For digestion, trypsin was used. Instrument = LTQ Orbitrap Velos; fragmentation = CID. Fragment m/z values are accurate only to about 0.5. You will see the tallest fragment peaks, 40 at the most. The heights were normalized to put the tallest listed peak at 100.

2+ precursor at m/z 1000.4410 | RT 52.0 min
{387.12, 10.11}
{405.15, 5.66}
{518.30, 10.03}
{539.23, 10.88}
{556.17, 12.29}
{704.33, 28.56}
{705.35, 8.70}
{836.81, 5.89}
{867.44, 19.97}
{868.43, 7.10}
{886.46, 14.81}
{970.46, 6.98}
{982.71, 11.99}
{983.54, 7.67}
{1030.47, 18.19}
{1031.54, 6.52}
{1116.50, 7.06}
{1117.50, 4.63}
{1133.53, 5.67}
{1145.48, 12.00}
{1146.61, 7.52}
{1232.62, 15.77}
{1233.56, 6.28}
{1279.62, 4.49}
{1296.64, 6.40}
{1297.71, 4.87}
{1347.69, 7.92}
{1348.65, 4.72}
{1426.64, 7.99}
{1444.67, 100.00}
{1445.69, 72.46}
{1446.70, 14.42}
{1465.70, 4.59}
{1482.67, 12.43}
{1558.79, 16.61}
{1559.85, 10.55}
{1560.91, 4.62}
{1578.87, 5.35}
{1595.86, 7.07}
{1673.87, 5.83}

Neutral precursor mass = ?
1998.867 Da, calculated as (m/z − 1.00728) × 2.

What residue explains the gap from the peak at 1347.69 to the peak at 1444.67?
Gap 96.98: proline (P), residue mass 97.05.

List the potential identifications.
IDVNNPDSDYYGEIEEK
Confidence in the match: 99%
Other possibilities: nothing close

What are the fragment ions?
y3-H2O = 387.12 | y3 = 405.15 | y4 = 518.30 | b5-NH3 = 539.23 | b5 = 556.17 | y6 = 704.33 | y6 isotope = 705.35 | y14++ = 836.81 | y7 = 867.44 | y7 isotope = 868.43 | y15++ = 886.46 | b9 = 970.46 | y8 = 1030.47 | y8 isotope = 1031.54 | b10-NH3 = 1116.50 | b10-NH3 isotope = 1117.50 | b10 = 1133.53 | y9 = 1145.48 | y9 isotope = 1146.61 | y10 = 1232.62 | y10 isotope = 1233.56 | b11-NH3 = 1279.62 | b11 = 1296.64 | b11 isotope = 1297.71 | y11 = 1347.69 | y11 isotope = 1348.65 | y12-H2O = 1426.64 | y12 = 1444.67 | y12 isotope = 1445.69 | b13-NH3 = 1465.70 | b13 = 1482.67 | y13 = 1558.79 | y13 isotope = 1559.85 | b14-NH3 = 1578.87 | b14 = 1595.86

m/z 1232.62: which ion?
m/z 1232.62 is due to y10, that is, the last 10 residues (SDYYGEIEEK), charge 1+.

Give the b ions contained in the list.
b5, b9, b10, b11, b13 and b14.

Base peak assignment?
The signal at m/z 1444.67 corresponds to y12, namely the last 12 residues (PDSDYYGEIEEK), charge 1+.